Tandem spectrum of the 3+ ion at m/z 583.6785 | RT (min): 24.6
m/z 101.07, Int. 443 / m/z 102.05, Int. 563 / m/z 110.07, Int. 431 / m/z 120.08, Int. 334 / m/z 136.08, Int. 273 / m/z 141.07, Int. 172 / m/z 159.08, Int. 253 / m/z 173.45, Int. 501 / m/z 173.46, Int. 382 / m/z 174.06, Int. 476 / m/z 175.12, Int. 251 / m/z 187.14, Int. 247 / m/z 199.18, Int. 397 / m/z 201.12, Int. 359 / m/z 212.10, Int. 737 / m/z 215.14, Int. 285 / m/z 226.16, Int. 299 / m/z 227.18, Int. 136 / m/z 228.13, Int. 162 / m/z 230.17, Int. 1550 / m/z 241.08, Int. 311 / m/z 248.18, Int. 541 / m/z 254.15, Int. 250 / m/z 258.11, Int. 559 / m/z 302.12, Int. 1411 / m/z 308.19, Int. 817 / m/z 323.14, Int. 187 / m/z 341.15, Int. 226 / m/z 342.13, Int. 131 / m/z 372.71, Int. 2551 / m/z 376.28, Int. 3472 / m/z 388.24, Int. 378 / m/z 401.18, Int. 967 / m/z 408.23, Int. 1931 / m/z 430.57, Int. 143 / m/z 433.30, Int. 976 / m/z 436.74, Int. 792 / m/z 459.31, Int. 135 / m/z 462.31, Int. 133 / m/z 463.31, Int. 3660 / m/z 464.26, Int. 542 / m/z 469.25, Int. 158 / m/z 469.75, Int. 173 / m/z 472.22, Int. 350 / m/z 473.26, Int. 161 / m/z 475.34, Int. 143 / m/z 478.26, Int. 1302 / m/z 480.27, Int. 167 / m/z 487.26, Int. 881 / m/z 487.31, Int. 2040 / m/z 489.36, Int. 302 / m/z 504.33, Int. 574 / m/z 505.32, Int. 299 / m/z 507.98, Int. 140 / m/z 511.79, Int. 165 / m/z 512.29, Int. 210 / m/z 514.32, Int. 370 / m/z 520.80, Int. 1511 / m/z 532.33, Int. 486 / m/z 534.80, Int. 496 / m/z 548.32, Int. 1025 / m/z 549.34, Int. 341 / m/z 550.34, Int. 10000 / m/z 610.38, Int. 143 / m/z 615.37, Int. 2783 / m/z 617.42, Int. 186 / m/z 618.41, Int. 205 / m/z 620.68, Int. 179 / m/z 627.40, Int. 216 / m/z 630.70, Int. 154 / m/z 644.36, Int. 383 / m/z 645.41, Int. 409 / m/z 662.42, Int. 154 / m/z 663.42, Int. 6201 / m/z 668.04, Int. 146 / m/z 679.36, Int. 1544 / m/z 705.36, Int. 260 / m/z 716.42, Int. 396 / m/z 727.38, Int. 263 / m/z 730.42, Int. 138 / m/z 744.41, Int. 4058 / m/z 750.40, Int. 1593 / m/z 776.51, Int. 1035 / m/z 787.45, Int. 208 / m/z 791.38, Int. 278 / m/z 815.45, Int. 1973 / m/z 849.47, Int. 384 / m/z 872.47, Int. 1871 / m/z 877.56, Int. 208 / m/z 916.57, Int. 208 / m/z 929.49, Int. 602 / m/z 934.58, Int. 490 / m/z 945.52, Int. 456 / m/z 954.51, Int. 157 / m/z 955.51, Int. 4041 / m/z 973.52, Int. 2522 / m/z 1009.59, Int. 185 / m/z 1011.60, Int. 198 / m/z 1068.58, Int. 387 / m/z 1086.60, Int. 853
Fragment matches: y3 550.34; y4 663.42; b5 744.41; b8-H2O 955.51; y2 463.31; y1 376.28; b4 615.37; b8 973.52; b3 487.31; b6 815.45; b7 872.47; intact tag 230.17; y5 776.51; b9 1086.60; E immonium 102.05; internal-QE 258.11; y7 934.58; y3-H2O 532.33; a8 945.52; Q immonium 101.07; y4-H2O 645.41; internal-LL-CO 199.18; a5 716.42; b9-H2O 1068.58; b2 388.24; internal-TV 201.12; internal-TL 215.14; b5-NH3 727.38; internal-GT 159.08; internal-TL-CO 187.14; a6 787.45; y7-H2O 916.57; y6 877.56; internal-GT-H2O 141.07; internal-VQ 228.13; internal-LL 227.18; a3 459.31
Assignment: (+229.16)-GTVQEAGTLLSSK(+229.16) (prob. 0.99)
Modifications: a TMT 6/10/11-plex tag on the N-terminus and a TMT 6/10/11-plex tag on K13; Calculated mass: 1748.0086 Da; Backbone bonds with an ion: 11 of 12; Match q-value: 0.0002; Protein: Ankyrin repeat and MYND domain-containing protein 2 (ANKMY2, Q8IV38); Protein's organism: Homo sapiens

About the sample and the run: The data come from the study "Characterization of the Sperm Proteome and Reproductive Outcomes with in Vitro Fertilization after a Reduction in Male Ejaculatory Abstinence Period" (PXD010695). Organism of origin: Homo sapiens. Sample conditions: material: sperm from semen; clinical group: normal. The digesting enzyme was trypsin. The spectra come from Orbitrap Fusion, and fragmentation was by HCD.